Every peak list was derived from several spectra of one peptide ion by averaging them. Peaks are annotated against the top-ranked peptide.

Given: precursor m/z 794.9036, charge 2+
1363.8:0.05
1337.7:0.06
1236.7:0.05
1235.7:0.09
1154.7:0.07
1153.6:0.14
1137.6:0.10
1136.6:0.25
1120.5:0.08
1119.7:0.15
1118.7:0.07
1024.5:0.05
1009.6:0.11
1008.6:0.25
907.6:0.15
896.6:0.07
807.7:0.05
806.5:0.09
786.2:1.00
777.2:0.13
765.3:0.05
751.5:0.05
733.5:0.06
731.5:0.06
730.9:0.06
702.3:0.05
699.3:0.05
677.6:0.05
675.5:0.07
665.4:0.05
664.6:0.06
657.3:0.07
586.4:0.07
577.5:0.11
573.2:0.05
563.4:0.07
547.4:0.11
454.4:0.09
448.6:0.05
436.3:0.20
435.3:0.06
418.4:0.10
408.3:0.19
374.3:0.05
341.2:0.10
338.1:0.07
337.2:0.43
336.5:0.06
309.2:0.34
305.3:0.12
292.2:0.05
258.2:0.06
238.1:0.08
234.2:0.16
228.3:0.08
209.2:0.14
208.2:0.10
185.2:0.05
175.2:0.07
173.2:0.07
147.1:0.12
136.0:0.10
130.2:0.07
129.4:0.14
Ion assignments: 147.1 y1+ +K, 234.2 y2+ +S, 305.3 y3+ +A, 418.4 y4+ +L, 547.4 y5+ +E, 675.5 y6+ +Q, 806.5 y7+ +M, 907.6 y8+ +T, 454.4 y8++, 1008.6 y9+ +T, 1136.6 y10+ +Q, 1235.7 y11+ +V, 1363.8 y13+ +GA, 730.9 y14++ +P, 1118.7 y10-H2O+, 1119.7 y10-NH3+, 208.2 b2-H2O+, 209.2 b2-NH3+, 337.2 b4-NH3+, 435.3 b5-H2O+, 436.3 b5-NH3+, 563.4 b6-H2O+, 896.6 b9-H2O+, 1024.5 b10-H2O+, 1153.6 b11-H2O+, 1337.7 b13-H2O+, 786.2 p-H2O++, 807.7 y7+ isotope, 1009.6 y9+ isotope, 1120.5 y10-NH3+ isotope, 1137.6 y10+ isotope, 1236.7 y11+ isotope
Hits:
#1 QPGAVQTTMQELASK, probability 99%
Modified residues: none | Calculated monoisotopic mass: 1587.7927 Da | Intensity explained: 64% | Order taken from the database: G3-A4

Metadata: The sample is from Zea mays. Fragmentation mode: HCD. Expect fragment mass errors of up to 0.5 m/z.